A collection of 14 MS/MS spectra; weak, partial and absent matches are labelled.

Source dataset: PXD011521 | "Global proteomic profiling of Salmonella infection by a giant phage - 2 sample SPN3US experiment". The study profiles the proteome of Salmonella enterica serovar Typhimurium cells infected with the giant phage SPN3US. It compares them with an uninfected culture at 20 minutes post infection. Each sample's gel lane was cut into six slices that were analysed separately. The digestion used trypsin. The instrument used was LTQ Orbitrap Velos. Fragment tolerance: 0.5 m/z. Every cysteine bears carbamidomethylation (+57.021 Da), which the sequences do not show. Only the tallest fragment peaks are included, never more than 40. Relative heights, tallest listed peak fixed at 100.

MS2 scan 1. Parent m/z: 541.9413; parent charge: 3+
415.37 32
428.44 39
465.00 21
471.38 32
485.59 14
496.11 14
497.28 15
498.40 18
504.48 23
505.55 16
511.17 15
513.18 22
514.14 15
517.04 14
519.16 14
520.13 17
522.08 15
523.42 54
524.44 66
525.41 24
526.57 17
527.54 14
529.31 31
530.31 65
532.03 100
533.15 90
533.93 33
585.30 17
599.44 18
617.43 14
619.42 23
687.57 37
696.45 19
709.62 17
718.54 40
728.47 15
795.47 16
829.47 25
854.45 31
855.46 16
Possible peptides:
1) STGSYSLVTQ[+0.9840]QPLGGK	0.50
Labelled peaks:
y8^2+ 415.37
y9^2+ 465.00
y5 471.38
b5 496.11
b10-H2O^2+ 504.48
y6 599.44
b7 696.45
y14^2+ 718.54
y7 728.47
b8 795.47
y8 829.47

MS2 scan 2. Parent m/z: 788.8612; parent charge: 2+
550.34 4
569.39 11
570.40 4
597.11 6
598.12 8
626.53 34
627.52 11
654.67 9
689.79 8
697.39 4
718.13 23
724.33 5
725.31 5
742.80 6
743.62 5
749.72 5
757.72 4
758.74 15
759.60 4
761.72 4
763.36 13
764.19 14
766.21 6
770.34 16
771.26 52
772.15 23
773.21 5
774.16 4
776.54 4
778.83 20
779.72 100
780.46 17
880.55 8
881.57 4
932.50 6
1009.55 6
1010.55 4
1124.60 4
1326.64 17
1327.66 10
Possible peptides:
1) [+42.0106]-HASDDEPFSALAFK	0.40
Labelled peaks:
b6 697.39
parent-H2O^2+ 779.72
y8 880.55
y8 isotope 881.57
y9 1009.55
y10 1124.60
y12 1326.64
y12 isotope 1327.66

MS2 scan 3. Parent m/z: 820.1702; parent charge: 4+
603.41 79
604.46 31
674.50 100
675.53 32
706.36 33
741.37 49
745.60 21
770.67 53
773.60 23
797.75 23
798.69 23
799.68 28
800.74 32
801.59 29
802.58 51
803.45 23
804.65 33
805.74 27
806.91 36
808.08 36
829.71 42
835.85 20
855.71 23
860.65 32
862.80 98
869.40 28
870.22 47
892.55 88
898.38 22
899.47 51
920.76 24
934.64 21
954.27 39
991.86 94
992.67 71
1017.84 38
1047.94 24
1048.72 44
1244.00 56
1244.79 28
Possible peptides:
1) LLLEKPDM[+15.9949]LLLDEPTN[+0.9840]HLDAESVAWLER	0.40
2) LLLEKPDM[+15.9949]LLLDEPTNHLDAESVAWLER as its M+1 isotope	0.30
3) LLLEKP[+15.9949]DMLLLDEPTN[+0.9840]HLDAESVAWLER	0.05
Labelled peaks, taking the likeliest candidate:
y4 603.41
y4 isotope 604.46
y5 674.50
y5 isotope 675.53
b13^2+ 770.67
y6 773.60
y7 860.65
y15^2+ 870.22
y16^2+ 934.64
y17^2+ 991.86
y18^2+ 1048.72

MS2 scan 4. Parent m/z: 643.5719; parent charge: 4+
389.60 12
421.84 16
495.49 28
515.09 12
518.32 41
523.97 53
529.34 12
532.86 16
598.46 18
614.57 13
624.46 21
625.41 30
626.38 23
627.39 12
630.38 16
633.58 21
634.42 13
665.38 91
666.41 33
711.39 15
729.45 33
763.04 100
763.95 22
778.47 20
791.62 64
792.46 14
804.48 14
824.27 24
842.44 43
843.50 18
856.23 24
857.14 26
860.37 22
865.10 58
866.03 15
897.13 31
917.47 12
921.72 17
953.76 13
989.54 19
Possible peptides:
1) ATGIADTVLFGPEPEFFLFDDIR as its M+1 isotope	0.90
Modifications: none | Theoretical neutral mass: 2569.2741 Da | Matched intensity: 62% | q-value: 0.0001 | Residues the ladder does not order: A1-D6, P12-F17, D20-R23
Labelled peaks:
y4 518.32
b11^2+ 523.97
b6 529.34
b7 630.38
y5 665.38
y5 isotope 666.41
b8-H2O 711.39
b8 729.45
y12^2+ 763.04
y6 778.47
y13^2+ 791.62
b9 842.44
b9 isotope 843.50
y14^2+ 865.10
b17^2+ 897.13
y15^2+ 921.72
b18^2+ 953.76
b10 989.54

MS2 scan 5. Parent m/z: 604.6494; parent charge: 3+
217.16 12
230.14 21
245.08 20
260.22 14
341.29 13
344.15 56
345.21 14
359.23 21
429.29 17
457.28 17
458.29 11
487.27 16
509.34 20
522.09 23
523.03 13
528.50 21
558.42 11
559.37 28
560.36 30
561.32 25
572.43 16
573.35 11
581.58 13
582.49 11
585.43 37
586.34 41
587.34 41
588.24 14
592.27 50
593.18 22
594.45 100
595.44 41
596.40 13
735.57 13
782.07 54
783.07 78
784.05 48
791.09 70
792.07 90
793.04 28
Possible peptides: no peptide assigned

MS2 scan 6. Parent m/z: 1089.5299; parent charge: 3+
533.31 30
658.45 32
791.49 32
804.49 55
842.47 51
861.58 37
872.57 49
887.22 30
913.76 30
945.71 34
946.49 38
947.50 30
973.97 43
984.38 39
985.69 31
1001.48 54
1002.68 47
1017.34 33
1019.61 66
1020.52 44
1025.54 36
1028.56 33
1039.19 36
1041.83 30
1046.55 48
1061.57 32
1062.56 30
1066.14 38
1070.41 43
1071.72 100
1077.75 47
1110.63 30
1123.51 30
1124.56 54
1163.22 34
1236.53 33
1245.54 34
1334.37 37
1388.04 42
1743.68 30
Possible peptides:
1) TTGPEIWEDTDGQVDVFISGVGTGGTLTGVTR as its M+1 isotope	0.55
Labelled peaks:
y5 533.31
y8 804.49
y9 861.58
b16^2+ 872.57
y11 1019.61
y11 isotope 1020.52
b11 1245.54
y26^2+ 1334.37
b16 1743.68

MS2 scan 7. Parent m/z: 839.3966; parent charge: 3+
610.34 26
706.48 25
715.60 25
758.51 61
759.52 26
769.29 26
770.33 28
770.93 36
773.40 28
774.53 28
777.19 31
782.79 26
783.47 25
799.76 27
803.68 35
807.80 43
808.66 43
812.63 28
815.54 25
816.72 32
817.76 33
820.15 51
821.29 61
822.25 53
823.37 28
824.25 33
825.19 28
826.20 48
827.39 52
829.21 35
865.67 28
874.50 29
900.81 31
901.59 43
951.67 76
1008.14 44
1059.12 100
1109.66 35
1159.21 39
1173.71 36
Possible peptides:
1) GIEDSLTADGKPLLDVWM[+31.9898]SHGDK	0.30
2) GIEDSLTADGKPLLDVW[+31.9898]MSHGDK	0.10
Labelled peaks, taking the likeliest candidate:
y10^2+ 610.34
y12^2+ 715.60
b8-H2O 769.29
y21^3+ 782.79
y14^2+ 807.80
y15^2+ 865.67
a9 or y7-H2O 874.50
y16^2+ 900.81
y17^2+ 951.67
y18^2+ 1008.14
y21^2+ 1173.71

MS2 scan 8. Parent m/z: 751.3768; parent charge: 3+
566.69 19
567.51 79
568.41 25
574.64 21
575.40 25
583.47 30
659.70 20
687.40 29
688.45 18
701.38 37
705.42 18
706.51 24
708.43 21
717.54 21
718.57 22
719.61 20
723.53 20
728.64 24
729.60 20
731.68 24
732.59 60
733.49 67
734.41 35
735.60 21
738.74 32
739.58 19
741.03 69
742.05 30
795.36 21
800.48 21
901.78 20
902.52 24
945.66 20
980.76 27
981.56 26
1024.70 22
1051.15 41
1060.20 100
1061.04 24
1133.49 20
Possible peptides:
1) KVSISTTM[+15.9949]GAGVAVDQAGLSASAN as its M+1 isotope	0.50
Labelled peaks:
b15^2+ or b7 717.54
y9-H2O 800.48
b20^2+ 945.66
b22^2+ 1024.70
b23-H2O^2+ 1051.15
b23^2+ 1060.20

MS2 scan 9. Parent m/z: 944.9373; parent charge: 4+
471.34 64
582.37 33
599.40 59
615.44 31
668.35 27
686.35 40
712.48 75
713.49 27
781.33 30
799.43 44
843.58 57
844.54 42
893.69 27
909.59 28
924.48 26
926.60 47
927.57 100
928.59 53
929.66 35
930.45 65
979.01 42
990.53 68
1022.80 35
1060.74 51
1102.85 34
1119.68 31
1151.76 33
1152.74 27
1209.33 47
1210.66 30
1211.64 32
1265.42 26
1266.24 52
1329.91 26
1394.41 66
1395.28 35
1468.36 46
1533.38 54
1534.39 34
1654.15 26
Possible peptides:
1) YSMPVPM[+15.9949]MNIIN[+0.9840]GGEHADNNVDIQEFMIQPVGAK	0.20
2) YSMPVPMM[+15.9949]NIIN[+0.9840]GGEHADNNVDIQEFMIQPVGAK	0.20
3) YSM[+15.9949]PVPMMNIIN[+0.9840]GGEHADNNVDIQEFMIQPVGAK	0.20
Labelled peaks, taking the likeliest candidate:
y5 471.34
y6 599.40
y7 712.48
y7 isotope 713.49
y8 843.58
b17^2+ 930.45
y9 990.53
y10 1119.68
b21^2+ 1151.76
b22^2+ 1209.33
b23^2+ 1265.42
b24^2+ 1329.91
b25^2+ 1394.41
b27^2+ 1533.38
b29^2+ 1654.15

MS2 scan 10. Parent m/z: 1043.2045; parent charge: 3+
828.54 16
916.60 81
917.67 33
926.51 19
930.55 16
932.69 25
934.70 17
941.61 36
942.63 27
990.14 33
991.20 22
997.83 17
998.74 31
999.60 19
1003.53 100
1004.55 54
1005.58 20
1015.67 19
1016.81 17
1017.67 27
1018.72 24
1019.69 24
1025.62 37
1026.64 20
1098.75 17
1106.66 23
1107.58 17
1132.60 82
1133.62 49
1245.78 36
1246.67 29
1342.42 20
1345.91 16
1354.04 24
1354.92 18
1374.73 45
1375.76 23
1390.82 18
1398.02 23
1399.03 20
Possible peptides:
1) GYLSP[+15.9949]YFINKPETGAVELESPFILLADK	0.20
2) GYLSPYFINKP[+15.9949]ETGAVELESPFILLADK	0.15
Labelled peaks, taking the likeliest candidate:
y8 or y17^2+ 916.60
b18^2+ 998.74
y9 1003.53
y9 isotope 1004.55
b20^2+ 1106.66
y10 1132.60
y10 isotope 1133.62
y11 1245.78
y11 isotope 1246.67
y12 1374.73
y12 isotope 1375.76
y25^2+ or b25^2+ 1398.02

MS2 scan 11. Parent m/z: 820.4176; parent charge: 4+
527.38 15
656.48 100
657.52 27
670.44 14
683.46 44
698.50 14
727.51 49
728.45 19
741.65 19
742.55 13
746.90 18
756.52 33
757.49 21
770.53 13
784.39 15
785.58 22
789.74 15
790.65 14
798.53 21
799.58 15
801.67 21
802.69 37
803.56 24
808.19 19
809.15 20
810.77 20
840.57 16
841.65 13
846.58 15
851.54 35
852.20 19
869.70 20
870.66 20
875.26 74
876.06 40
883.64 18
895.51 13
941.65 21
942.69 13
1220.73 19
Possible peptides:
1) VVNTLGAPIDGKGPIDN[+0.9840]DGFSAVEAIAPGVIDR	0.25
2) VVN[+0.9840]TLGAPIDGKGPIDNDGFSAVEAIAPGVIDR	0.15
3) VVNTLGAPIDGKGPIDNDGFSAVEAIAPGVIDR as its M+1 isotope	0.05
Labelled peaks, taking the likeliest candidate:
b5 527.38
y6 656.48
y6 isotope 657.52
y7 727.51
y7 isotope 728.45
y16^2+ 809.15
y8 840.57

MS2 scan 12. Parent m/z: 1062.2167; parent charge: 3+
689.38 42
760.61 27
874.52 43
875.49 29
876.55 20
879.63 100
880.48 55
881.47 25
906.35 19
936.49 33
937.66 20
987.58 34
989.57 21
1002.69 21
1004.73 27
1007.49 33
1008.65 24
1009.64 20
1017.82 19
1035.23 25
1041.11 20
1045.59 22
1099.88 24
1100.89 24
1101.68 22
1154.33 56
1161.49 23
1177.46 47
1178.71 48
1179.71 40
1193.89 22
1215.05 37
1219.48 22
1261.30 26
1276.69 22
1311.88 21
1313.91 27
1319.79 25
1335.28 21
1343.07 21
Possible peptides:
1) [+26.0157]-FLYDTNVGAGLPVIENLQNLLNAGDELQK	0.40
Labelled peaks:
y6 689.38
y7 760.61
y8 874.52
y8 isotope 875.49
b7 879.63
b7 isotope 880.48
b8 936.49
b8 isotope 937.66
y9 987.58
b9-H2O 989.57
y18^2+ 1004.73
b9 1007.49
b9 isotope 1008.65
b20^2+ 1099.88
y10 1100.89
b11 1177.46

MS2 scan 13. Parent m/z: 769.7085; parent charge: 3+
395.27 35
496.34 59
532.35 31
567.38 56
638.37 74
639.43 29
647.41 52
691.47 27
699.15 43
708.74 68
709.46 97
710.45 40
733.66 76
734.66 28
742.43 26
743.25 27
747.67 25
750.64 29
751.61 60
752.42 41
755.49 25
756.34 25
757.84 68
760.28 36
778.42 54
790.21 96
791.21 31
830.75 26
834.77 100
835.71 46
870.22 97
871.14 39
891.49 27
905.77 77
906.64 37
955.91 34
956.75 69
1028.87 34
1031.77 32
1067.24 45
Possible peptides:
1) IIGIDLGTTN[+0.9840]SCVAIMDGTQAR	0.50
Labelled peaks:
y5 532.35
y6 647.41
b14^2+ 708.74
a8 755.49
b15-H2O^2+ 756.34
y7 778.42
b16^2+ 830.75
y8 891.49
y18^2+ 955.91
b20^2+ 1031.77
b21^2+ 1067.24

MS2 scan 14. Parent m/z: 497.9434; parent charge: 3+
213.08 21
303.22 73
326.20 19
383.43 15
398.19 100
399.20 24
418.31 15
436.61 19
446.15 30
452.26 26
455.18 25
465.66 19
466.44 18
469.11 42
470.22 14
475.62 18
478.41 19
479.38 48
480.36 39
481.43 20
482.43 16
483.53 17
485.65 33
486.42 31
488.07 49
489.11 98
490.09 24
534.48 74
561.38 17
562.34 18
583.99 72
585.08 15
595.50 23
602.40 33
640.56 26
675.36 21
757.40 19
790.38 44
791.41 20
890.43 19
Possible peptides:
1) [+26.0157]-EGLVHISQIADKR	0.85
Modifications: an acetaldehyde adduct on the N-terminus | Theoretical neutral mass: 1490.8205 Da | Matched intensity: 46% | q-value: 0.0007 | Residues the ladder does not order: E1-G2, S7-Q8, K12-R13
Labelled peaks:
b2 213.08
y2 303.22
b3 326.20
y3 418.31
b8^2+ 446.15
y8^2+ 465.66
y4 489.11
y4 isotope 490.09
y9^2+ 534.48
b5 562.34
y10^2+ 583.99
b11^2+ 595.50
y5 602.40
y11^2+ 640.56
b6 675.36
b8 890.43